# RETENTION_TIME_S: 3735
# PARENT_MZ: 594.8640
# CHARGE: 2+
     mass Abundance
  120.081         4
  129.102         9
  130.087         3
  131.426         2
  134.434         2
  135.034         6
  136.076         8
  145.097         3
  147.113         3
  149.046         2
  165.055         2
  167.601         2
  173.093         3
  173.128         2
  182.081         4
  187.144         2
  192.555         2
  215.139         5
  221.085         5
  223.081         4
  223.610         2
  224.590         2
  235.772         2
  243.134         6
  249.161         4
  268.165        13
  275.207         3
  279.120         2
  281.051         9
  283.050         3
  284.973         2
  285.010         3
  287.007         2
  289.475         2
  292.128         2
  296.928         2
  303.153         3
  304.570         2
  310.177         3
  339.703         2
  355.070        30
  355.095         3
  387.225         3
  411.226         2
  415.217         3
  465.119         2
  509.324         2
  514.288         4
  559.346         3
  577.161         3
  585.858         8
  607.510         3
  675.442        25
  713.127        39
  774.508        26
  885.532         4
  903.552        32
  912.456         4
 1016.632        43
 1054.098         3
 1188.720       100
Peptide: ATLEVSSIIKK
Est. probability: 0.99
Next best: none close
Modifications: none; Backbone bonds with an ion: 7 of 10; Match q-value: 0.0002; Protein match: ADP-ribosylation factor GTPase-activating protein 3 (ARFGAP3, Q9NP61); Organism: Homo sapiens; Precursor neutral mass: 1187.713 Da; Order not fixed by the main ion series: S6-I9
Fragment ions:
mz,ion
1188.720,prec
1016.632,y9
903.552,y8
774.508,y7
675.442,y6
268.165,b3-H2O
129.102,y1-H2O
585.858,prec-H2O++
885.532,y8-H2O
514.288,b5
387.225,a4
147.113,y1
275.207,y2
130.087,y1-NH3
415.217,b4
145.097,a2
559.346,y10++
173.093,b2

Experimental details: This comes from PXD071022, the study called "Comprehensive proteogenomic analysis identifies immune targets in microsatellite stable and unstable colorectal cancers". The sample is from Homo sapiens. Conditions of this sample: material: primary tumor tissue (colon); clinical group: colorectal adenocarcinoma; extract: HLA class I peptides (W6/32 immunoprecipitation). Was there a digestion step? No, the peptides were measured without protease treatment. Acquisition was done on Orbitrap Ascend.